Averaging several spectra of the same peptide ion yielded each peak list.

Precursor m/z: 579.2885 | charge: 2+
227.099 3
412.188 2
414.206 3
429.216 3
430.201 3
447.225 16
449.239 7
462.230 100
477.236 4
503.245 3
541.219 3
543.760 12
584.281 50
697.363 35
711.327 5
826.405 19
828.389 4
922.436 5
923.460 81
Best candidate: AYPELHQGSR 99%
Chemical formula: C50H76N16O16
Theoretical neutral mass: 1156.5625 Da
Matched intensity: 93%
Bonds covered: 6 of 9
Order not shown by the fragments: Q7-R10
Ions assigned: 462.230 [y8^2]; 923.460 [y8]; 584.281 [y5]; 697.363 [y6]; 826.405 [y7]; 447.225 [y4]; 543.760 [y9^2]; 711.327 [b6]; 477.236 [internal PELH]; 429.216 [y4-H2O]; 227.099 [internal PE]; 430.201 [y4-NH3]; 503.245 [internal YPEL]

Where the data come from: Sample origin: Zea mays. Precursor fragmentation: CID.